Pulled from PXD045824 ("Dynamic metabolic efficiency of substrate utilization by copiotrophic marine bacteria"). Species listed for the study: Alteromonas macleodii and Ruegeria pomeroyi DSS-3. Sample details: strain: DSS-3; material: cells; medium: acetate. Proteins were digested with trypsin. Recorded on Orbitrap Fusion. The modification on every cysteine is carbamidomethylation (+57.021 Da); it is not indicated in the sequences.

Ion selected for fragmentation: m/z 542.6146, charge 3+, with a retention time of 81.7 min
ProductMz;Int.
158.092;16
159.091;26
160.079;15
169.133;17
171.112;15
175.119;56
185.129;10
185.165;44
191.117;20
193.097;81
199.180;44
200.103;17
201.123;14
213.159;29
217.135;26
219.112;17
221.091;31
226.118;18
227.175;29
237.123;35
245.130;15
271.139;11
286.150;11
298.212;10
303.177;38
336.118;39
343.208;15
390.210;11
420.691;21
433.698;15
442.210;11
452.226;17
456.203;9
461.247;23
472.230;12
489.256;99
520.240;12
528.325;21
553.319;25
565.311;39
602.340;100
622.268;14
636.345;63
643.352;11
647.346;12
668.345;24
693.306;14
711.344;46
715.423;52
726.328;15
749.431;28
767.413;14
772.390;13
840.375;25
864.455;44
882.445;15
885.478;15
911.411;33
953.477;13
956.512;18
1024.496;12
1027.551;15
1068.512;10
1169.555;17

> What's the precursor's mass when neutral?
1624.822 Da, i.e. (m/z − 1.00728) × 3.

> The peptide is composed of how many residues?
The peptide has 16 residues.

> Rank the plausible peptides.
FAAGHGANNALLWGAR
Posterior probability: 99%

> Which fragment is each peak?
m/z 158.092: y1-17
m/z 159.091: Imm-W
m/z 175.119: y1
m/z 191.117: a2
m/z 200.103: int(AAG)
m/z 219.112: b2
m/z 245.130: y4(2+)
m/z 286.150: y3-17
m/z 303.177: y3
m/z 420.691: b9(2+)
m/z 472.230: y4-17
m/z 489.256: y4
m/z 602.340: y5
m/z 715.423: y6
m/z 726.328: b8
m/z 840.375: b9
m/z 911.411: b10
m/z 1024.496: b11
Likely interfering peptide: LLAVAQAALEDGKPAR (3+, m/z 541.65): b2 227.175, b3 298.212, y3 343.208, y5 528.325, y6 643.352, y7 772.390, y8 885.478, y9 956.512, y10 1027.551